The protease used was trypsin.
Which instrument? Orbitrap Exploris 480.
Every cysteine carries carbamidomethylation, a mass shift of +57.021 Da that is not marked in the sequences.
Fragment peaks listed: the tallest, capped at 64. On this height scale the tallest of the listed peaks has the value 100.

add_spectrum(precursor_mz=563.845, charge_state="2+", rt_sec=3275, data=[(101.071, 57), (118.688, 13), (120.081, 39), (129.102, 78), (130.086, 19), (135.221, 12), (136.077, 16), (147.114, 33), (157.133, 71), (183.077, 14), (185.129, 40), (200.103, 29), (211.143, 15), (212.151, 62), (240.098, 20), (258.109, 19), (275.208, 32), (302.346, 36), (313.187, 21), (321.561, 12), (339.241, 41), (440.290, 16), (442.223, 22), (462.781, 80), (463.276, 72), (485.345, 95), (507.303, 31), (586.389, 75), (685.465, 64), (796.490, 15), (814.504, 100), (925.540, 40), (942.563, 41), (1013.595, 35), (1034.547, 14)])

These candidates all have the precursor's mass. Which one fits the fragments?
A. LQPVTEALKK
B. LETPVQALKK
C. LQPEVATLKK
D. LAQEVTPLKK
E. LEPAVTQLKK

Option D: LAQEVTPLKK. Matched b and y ions stand at 4 for A, 4 for B, 4 for C, 12 for D and 4 for E.

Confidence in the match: 0.99
Ions assigned: 147.11: y1 | 275.21: y2 | 485.35: y4 | 586.39: y5 | 685.47: y6 | 814.50: y7 | 942.56: y8 | 1013.60: y9 | 507.30: y9(2+) | 185.13: b2 | 313.19: b3 | 442.22: b4 | 129.10: y1-H2O | 130.09: y1-NH3 | 796.49: y7-H2O | 925.54: y8-NH3 | 462.78: y8-H2O(2+) | 463.28: y8-NH3(2+) | 157.13: a2 | 200.10: AQ internal | 211.14: PL internal | 240.10: QE-H2O internal | 258.11: QE internal | 339.24: PLK internal | 440.29: TPLK internal | 101.07: immonium Q